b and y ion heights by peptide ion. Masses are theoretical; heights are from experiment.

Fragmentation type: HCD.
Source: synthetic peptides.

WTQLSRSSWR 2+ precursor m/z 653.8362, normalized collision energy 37
175.119 <100> "y1", 535.262 <36> "y4", 560.797 <26> "y9^2", 510.273 <18> "y8^2", 288.134 <16> "b2"
946.474 <14> "b8", 448.230 <11> "y3", 416.193 <11> "b3", 1132.553 <11> "b9", 772.410 <8> "b6"
361.198 <8> "y2", 529.277 <7> "b4", 446.243 <5> "y7^2", 891.480 <4> "y7", 389.701 <4> "y6^2"
778.395 <4> "y6"

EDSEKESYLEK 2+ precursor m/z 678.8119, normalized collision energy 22
556.777 <100> "y9^2", 614.291 <36> "y10^2", 147.113 <27> "y1", 1210.511 <24> "b10", 768.377 <22> "y6"
896.472 <18> "y7", 276.155 <17> "y2", 639.335 <16> "y5", 718.289 <12> "b6", 461.151 <11> "b4"
1081.468 <11> "b9", 1025.515 <7> "y8", 552.303 <7> "y4", 1112.547 <6> "y9", 389.239 <5> "y3"
245.077 <5> "b2", 589.246 <5> "b5", 968.384 <5> "b8", 332.109 <3> "b3"

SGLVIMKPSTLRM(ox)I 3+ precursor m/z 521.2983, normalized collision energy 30
833.455 <100> "y7", 652.875 <80> "y11^2", 603.341 <73> "y10^2", 258.145 <68> "b3", 481.279 <34> "y8^2"
357.213 <18> "b4", 132.102 <16> "y1", 417.231 <15> "y7^2", 546.799 <14> "y9^2", 961.550 <13> "y8"
709.417 <10> "y12^2", 737.928 <10> "y13^2", 145.061 <7> "b2"

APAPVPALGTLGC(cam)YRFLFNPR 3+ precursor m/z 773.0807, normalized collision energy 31
941.493 <100> "y16^2", 1039.554 <42> "y18^2", 169.097 <32> "b2", 1075.072 <21> "y19^2", 800.906 <16> "y13^2"
857.448 <12> "y14^2", 240.134 <11> "b3", 892.967 <10> "y15^2", 892.979 <10> "b17^2", 991.027 <7> "y17^2"
436.255 <6> "b5", 337.187 <4> "b4", 272.172 <3> "y2", 721.872 <3> "y11^2", 665.330 <2> "y10^2"
772.396 <2> "y12^2", 175.119 <2> "y1", 1123.599 <2> "y20^2", 646.367 <1> "y5", 793.436 <1> "y6"

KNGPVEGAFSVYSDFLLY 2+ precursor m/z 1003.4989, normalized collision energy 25
856.420 <100> "b16^2", 799.878 <70> "b15^2", 726.344 <66> "b14^2", 912.962 <61> "b17^2", 295.165 <40> "y2"
1086.558 <28> "b11", 625.314 <16> "b12^2", 625.330 <16> "b6", 900.457 <16> "b9", 920.440 <15> "y7"
182.081 <14> "y1", 753.389 <13> "b8", 1249.621 <13> "b12", 496.288 <12> "b5", 408.249 <9> "y3"
987.489 <8> "b10", 1451.680 <7> "b14"